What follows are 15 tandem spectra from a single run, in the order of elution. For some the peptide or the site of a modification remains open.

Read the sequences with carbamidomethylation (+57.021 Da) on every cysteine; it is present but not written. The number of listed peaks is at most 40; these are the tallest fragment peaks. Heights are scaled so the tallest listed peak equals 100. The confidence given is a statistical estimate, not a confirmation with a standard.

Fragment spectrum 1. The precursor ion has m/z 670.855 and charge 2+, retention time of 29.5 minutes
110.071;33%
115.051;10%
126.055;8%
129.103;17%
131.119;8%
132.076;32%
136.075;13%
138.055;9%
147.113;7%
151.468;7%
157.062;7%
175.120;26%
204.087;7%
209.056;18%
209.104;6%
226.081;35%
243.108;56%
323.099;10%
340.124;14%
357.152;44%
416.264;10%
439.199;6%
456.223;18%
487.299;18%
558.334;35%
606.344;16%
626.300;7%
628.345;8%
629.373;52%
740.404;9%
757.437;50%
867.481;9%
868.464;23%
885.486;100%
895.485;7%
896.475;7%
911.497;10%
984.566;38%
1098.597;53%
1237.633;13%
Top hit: NQNVQQAAAGALR (very high)
Species: Homo sapiens
Explained peaks:
885.486 → y9
243.108 → b2
1098.597 → y11
629.373 → y7
757.437 → y8
357.152 → b3
984.566 → y10
226.081 → b2-NH3
558.334 → y6
175.120 → y1
868.464 → y9-NH3
487.299 → y5
456.223 → b4
340.124 → b3-NH3
416.264 → y4
740.404 → y8-NH3
439.199 → b4-NH3

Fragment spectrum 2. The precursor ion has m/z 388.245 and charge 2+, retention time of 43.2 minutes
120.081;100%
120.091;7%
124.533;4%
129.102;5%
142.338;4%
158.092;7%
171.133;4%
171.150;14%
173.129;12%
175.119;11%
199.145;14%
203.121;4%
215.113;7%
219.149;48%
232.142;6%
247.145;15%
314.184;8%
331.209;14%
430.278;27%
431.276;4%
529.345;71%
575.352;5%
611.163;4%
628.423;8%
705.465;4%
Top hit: FVVVVGR (very high)
Species: Homo sapiens
Explained peaks:
120.081 → immonium F
529.345 → y5
219.149 → a2
430.278 → y4
247.145 → b2
171.150 → internal-VV-CO
199.145 → internal-VV
331.209 → y3
175.119 → y1
628.423 → y6
314.184 → y3-NH3
215.113 → y2-NH3
158.092 → y1-NH3
232.142 → y2

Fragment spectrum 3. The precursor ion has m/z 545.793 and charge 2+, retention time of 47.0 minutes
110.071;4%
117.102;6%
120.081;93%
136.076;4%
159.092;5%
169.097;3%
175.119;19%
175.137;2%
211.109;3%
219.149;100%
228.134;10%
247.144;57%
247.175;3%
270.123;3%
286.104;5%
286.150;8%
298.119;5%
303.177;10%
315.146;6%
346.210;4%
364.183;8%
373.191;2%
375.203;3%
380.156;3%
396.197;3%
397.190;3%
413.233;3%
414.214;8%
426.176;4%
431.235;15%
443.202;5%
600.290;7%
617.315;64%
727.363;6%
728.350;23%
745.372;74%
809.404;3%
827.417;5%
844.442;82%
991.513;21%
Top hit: VFVQWQQR (very high)
Explained peaks:
219.149 → a2
120.081 → immonium F
844.442 → y6
745.372 → y5
617.315 → y4
247.144 → b2
728.350 → y5-NH3
991.513 → y7
175.119 → y1
431.235 → y3
228.134 → internal-VQ
303.177 → y2
286.150 → y2-NH3
414.214 → y3-NH3
600.290 → y4-NH3
315.146 → internal-QW
159.092 → immonium W
443.202 → internal-QWQ
827.417 → y6-NH3
346.210 → b3
375.203 → internal-FVQ
373.191 → y5 2+

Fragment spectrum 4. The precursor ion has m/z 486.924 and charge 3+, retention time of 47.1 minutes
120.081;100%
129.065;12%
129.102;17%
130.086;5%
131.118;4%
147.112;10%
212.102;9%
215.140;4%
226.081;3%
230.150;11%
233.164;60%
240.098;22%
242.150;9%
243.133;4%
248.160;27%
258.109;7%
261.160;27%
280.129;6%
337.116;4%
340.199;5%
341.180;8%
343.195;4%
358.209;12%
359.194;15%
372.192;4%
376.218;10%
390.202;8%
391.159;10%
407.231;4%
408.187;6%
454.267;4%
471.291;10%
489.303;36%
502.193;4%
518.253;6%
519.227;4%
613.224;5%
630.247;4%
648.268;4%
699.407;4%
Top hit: FLEQQNQVLE(-h2o)TK (moderate); or FLEQQNQVLET(-h2o)K (very low)
Explained peaks for the first candidate:
120.081 → immonium F
233.164 → a2
248.160 → y2
261.160 → b2
240.098 → internal-EQ-H2O
129.102 → y1-H2O
359.194 → y3
230.150 → y2-H2O
147.112 → y1
390.202 → b3
341.180 → y3-H2O
258.109 → internal-EQ
518.253 → b4
130.086 → y1-NH3
454.267 → y4-H2O
243.133 → internal-LE
215.140 → internal-LE-CO
372.192 → b3-H2O
407.231 → y7 2+
699.407 → y6

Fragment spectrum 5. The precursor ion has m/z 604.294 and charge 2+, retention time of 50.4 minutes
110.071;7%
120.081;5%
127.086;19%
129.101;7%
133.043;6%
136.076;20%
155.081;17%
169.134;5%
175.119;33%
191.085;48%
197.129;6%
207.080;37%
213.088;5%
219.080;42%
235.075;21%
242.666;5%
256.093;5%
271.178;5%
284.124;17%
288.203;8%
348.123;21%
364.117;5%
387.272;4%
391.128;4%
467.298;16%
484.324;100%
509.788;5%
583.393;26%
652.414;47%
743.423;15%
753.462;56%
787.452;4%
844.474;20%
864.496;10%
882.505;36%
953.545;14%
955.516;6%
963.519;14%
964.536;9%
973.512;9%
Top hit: M(diox)AETCVPVLR (high)
Species: Homo sapiens
Explained peaks:
484.324 → y4
207.080 → a2
175.119 → y1
583.393 → y5
235.075 → b2
844.474 → y7
467.298 → y4-NH3
743.423 → y6
973.512 → y8
288.203 → y2
133.043 → immonium C(cam)
197.129 → internal-VP
364.117 → b3
271.178 → y2-NH3
169.134 → internal-VP-CO
391.128 → internal-ETC
387.272 → y3

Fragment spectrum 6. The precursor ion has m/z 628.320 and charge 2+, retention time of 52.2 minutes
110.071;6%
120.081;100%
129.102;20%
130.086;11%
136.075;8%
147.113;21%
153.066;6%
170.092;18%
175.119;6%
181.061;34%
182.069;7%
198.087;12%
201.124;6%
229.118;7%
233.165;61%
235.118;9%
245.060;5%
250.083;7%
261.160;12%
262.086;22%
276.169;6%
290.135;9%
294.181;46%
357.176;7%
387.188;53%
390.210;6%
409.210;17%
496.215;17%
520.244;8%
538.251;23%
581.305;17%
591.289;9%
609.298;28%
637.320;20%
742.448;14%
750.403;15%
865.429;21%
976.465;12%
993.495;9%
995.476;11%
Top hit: FLSSSPHLPPSS (low)
Explained peaks:
120.081 → immonium F
233.165 → a2
387.188 → y4
261.160 → b2
995.476 → y10
290.135 → y3
110.071 → immonium H

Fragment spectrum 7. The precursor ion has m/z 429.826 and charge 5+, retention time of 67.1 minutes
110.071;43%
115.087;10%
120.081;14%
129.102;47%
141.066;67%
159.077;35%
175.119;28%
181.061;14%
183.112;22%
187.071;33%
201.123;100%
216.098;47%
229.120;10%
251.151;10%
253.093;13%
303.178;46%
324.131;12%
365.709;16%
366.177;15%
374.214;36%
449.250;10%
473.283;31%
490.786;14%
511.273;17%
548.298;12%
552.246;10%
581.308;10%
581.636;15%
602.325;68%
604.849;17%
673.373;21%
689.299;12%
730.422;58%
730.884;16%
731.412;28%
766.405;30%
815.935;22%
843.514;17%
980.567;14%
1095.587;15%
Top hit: AN(deam)LSQVADHLDHIKEVAGAR (very high)
Species: Homo sapiens
Explained peaks:
201.123 → internal-LS
602.325 → y6
730.422 → y7
216.098 → internal-SQ
303.178 → y3
110.071 → immonium H
374.214 → y4
159.077 → a2
187.071 → b2
473.283 → y5
766.405 → y14 2+
175.119 → y1
183.112 → internal-LS-H2O
815.935 → y15 2+
673.373 → y12 2+
511.273 → y14 3+
843.514 → y8
604.849 → y11 2+
365.709 → y7 2+
730.884 → y13 2+
1095.587 → y10
366.177 → internal-DHL
490.786 → y9 2+
980.567 → y9
253.093 → internal-DH
548.298 → y10 2+
324.131 → internal-ADH
251.151 → internal-HL
229.120 → internal-N(deam)L
449.250 → y12 3+

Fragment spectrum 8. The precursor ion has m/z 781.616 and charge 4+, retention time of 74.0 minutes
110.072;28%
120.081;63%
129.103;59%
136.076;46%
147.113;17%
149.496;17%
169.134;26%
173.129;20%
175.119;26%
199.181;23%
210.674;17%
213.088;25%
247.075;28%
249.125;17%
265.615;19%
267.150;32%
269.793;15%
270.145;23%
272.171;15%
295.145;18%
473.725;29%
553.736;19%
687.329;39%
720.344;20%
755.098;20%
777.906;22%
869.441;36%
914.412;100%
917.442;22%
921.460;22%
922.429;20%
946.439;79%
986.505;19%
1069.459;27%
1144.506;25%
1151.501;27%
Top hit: KDGAVESISVPDM(ox)VDKN(deam)LTCPEEEDTVK selected as M+1 (low)
Explained peaks:
946.439 → y8
129.103 → y1-H2O
687.329 → b7
869.441 → b9-H2O
473.725 → y8 2+
720.344 → y6
986.505 → b10
553.736 → y9 2+
147.113 → y1

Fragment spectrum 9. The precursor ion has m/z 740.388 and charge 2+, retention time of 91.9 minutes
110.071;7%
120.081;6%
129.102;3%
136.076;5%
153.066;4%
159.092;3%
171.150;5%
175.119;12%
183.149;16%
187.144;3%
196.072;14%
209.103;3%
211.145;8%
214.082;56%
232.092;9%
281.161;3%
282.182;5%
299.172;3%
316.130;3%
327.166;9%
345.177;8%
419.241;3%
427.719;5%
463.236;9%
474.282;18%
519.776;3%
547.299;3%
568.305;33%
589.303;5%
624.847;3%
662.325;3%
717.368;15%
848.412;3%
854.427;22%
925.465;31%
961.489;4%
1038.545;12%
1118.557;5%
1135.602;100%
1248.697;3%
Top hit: (carb)-TSIPIKAICDYR (very low)
Explained peaks:
1135.602 → y9
214.082 → b2-H2O
568.305 → y9 2+
925.465 → y7
183.149 → internal-IP-CO
1038.545 → y8
175.119 → y1
232.092 → b2
327.166 → b3-H2O
463.236 → y7 2+
345.177 → b3
211.145 → internal-IP
136.076 → immonium Y
1118.557 → y9-NH3
624.847 → y10 2+
519.776 → y8 2+
1248.697 → y10

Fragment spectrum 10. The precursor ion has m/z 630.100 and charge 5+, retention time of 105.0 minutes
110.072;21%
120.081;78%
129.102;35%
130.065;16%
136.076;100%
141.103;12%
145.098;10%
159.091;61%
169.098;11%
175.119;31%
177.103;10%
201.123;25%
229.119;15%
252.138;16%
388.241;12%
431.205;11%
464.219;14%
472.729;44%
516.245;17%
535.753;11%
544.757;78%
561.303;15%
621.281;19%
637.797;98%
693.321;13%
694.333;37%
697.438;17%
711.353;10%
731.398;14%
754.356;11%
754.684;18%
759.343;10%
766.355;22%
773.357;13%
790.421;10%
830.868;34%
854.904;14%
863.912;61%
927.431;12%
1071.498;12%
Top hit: FSSHVGGTLGQFYQEVLWGSPAASDDGRR, carrying a sodium ion in place of a proton (+21.982 Da) at an undetermined site (low)
Explained peaks:
136.076 → immonium Y
637.797 → y12 2+
120.081 → immonium F
544.757 → y11 2+
159.091 → immonium W
472.729 → y9 2+
694.333 → y13 2+
830.868 → b15 2+
175.119 → y1
110.072 → immonium H
754.684 → y20 3+ isotope
516.245 → y10 2+
252.138 → y4 2+
464.219 → y9-NH3 2+
773.357 → b8
141.103 → internal-PA-CO
388.241 → y3
927.431 → y9-NH3
754.356 → y20 3+
535.753 → y11-H2O 2+
169.098 → internal-PA
759.343 → y7-NH3

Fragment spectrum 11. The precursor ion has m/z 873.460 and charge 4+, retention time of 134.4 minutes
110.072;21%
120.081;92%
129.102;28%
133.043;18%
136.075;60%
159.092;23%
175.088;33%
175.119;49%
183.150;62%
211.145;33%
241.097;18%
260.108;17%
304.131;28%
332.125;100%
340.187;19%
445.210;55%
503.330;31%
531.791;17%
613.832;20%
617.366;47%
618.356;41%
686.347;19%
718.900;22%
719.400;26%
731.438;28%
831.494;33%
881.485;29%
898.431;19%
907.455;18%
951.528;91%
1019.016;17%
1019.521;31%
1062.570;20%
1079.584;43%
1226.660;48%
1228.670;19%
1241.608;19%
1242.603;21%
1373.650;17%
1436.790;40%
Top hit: W(ox)ELLQQM(ox)NVGTRPINLEPIFQGYIDSLKR (very low)
Explained peaks:
332.125 → b2
120.081 → immonium F
951.528 → y8
183.150 → internal-PI-CO
136.075 → immonium Y
445.210 → b3
175.119 → y1
1226.660 → y10
1079.584 → y9
618.356 → y5
1436.790 → y12
211.145 → internal-PI
175.088 → a1
1019.521 → b17-H2O 2+ isotope
503.330 → y4
731.438 → y6
304.131 → a2
719.400 → y12 2+ isotope
159.092 → immonium W
718.900 → y12 2+
613.832 → y10 2+
1062.570 → y9-NH3
340.187 → internal-LEP
686.347 → b5
1019.016 → b17-H2O 2+

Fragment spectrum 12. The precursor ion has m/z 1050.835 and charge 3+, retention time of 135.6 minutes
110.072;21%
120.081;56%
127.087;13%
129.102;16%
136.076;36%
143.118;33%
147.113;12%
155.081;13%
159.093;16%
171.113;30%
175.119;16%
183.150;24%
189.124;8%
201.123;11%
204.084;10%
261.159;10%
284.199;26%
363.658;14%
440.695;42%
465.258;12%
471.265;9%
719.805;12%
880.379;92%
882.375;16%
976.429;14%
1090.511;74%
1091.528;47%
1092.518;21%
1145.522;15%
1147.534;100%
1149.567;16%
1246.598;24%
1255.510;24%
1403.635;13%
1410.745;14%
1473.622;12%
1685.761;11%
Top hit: AVIFFGDQ(deam)EHPNVTEFAVGPLPGPCYMR selected as M+1 (moderate); or AVIFFGDQEHPN(deam)VTEFAVGPLPGPCYMR selected as M+1 (very low)
Species: Homo sapiens
Explained peaks for the first candidate:
1147.534 → y10
880.379 → y7
1090.511 → y9
120.081 → immonium F
440.695 → y7 2+
136.076 → immonium Y
143.118 → a2
171.113 → b2
284.199 → b3
1246.598 → y11
110.072 → immonium H
175.119 → y1
1145.522 → b10
976.429 → y8-NH3
363.658 → y5 2+
155.081 → internal-GP
127.087 → internal-GP-CO
201.123 → internal-VT
1685.761 → b15
261.159 → internal-IF

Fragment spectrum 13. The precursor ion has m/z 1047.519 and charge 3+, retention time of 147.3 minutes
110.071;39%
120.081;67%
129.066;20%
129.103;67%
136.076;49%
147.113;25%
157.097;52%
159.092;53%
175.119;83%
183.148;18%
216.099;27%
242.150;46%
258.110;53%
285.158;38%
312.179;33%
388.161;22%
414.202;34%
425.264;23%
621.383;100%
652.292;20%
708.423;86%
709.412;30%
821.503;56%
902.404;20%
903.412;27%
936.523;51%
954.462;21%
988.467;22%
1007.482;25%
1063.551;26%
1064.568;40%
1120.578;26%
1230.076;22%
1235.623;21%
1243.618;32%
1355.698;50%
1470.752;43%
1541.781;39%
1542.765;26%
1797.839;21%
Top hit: (carb)-LQETSNWLLSQQQADGSFQDLSPVIHR (high)
Species: Homo sapiens
Explained peaks:
621.383 → y5
708.423 → y6
175.119 → y1
129.103 → a1
120.081 → immonium F
821.503 → y7
258.110 → internal-QE
159.092 → immonium W
157.097 → b1
936.523 → y8
1355.698 → y12
1470.752 → y13
1064.568 → y9
1541.781 → y14
110.071 → immonium H
285.158 → b2
414.202 → b3
312.179 → y2
216.099 → internal-SQ
1063.551 → y19 2+
425.264 → y3
388.161 → internal-SNW
954.462 → y17-H2O 2+
902.404 → b7

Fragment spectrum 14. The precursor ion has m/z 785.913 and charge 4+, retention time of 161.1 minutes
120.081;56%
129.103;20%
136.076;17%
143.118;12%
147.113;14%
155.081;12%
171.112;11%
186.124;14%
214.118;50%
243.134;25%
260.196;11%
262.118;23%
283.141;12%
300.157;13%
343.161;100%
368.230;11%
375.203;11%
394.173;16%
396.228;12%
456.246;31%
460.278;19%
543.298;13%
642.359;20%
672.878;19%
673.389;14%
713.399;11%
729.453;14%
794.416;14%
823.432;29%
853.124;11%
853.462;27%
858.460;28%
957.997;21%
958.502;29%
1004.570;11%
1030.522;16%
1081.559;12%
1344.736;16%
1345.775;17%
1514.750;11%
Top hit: (carb)-GLELEPGAGLFVAQAGGADPDKFQGVIAELK (low)
Explained peaks:
343.161 → b3
120.081 → immonium F
214.118 → b2
456.246 → b4
958.502 → y19 2+ isotope
858.460 → y17 2+
243.134 → internal-LE
957.997 → y19 2+
129.103 → y1-H2O
460.278 → y4
672.878 → y12 2+
1344.736 → y12
147.113 → y1
186.124 → a2
794.416 → y15 2+
729.453 → y7
283.141 → internal-PGAG
143.118 → internal-GL-CO
155.081 → internal-PG
171.112 → internal-GL
1004.570 → y9
260.196 → y2

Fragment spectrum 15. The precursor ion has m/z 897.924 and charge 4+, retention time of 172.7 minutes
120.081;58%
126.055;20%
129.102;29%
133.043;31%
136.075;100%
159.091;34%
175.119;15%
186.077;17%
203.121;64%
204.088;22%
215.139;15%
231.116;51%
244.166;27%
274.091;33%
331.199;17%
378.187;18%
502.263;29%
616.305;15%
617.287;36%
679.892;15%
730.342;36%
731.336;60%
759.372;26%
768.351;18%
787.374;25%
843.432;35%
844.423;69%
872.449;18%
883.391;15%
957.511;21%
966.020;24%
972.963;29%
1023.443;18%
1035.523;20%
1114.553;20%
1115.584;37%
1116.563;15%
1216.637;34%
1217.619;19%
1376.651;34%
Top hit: TPEVTCVVVDVSQDDPEVQFTWYINNEQVR with a sodium ion in place of a proton (+21.982 Da) (unlocalised) (low)
Explained peaks:
136.075 → immonium Y
120.081 → immonium F
159.091 → immonium W
133.043 → immonium C(cam)
972.963 → y15 2+
759.372 → y6
787.374 → b7
1035.523 → y8
872.449 → y7
175.119 → y1

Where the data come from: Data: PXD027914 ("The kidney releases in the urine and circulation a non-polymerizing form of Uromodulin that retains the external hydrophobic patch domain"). Organism of origin: Homo sapiens. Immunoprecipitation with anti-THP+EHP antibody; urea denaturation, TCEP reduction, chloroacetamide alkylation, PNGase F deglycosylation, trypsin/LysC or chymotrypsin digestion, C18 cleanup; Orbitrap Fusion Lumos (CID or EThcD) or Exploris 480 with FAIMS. Proteolysis: trypsin. The data were collected using HCD fragmentation.